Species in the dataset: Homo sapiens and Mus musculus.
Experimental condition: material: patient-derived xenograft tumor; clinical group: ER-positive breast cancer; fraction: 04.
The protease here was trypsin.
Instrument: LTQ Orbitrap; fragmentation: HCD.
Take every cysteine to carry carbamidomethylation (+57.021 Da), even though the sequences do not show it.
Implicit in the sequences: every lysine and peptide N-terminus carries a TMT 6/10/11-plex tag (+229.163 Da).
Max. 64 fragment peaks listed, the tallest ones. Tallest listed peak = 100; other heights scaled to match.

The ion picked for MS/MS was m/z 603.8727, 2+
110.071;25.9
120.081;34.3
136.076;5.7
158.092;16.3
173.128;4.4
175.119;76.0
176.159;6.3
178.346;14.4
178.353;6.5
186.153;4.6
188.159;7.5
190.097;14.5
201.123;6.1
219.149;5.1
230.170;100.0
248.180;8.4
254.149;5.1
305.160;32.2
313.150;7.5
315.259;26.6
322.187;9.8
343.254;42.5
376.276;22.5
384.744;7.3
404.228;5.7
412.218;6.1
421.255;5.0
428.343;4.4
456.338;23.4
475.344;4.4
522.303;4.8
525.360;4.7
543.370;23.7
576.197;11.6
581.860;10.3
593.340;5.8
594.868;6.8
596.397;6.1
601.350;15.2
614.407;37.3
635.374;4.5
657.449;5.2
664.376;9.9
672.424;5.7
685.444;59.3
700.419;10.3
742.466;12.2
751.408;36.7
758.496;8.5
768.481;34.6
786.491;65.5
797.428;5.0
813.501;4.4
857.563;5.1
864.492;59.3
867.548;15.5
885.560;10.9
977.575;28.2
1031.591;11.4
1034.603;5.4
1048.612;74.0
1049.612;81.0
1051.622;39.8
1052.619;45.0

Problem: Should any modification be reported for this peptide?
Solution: No, none to report.

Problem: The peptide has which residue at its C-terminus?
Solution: Arginine (R)

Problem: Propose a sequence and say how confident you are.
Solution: LLSAATVFR
Match probability: 0.99
Competing matches: none in contention

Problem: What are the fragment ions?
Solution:
175.119	y1+
322.187	y2+
421.255	y3+
522.303	y4+
593.340	y5+
664.376	y6+
751.408	y7+
864.492	y8+
343.254	b1+
456.338	b2+
543.370	b3+
614.407	b4+
685.444	b5+
786.491	b6+
885.560	b7+
158.092	y1-NH3+
305.160	y2-NH3+
404.228	y3-NH3+
525.360	b3-H2O+
596.397	b4-H2O+
768.481	b6-H2O+
867.548	b7-H2O+
315.259	a1+
428.343	a2+
657.449	a5+
758.496	a6+
857.563	a7+
594.868	p-H2O++
173.128	internal-LS-CO
201.123	internal-LS
120.081	F immonium
230.170	intact tag

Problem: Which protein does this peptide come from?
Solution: E3 ubiquitin-protein ligase RNF213 (Rnf213, E9Q555, Mus musculus), residues 1935 to 1943.

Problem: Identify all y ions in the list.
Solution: y1, y2, y3, y4, y5, y6, y7 and y8.

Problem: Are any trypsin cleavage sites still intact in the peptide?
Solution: No, none.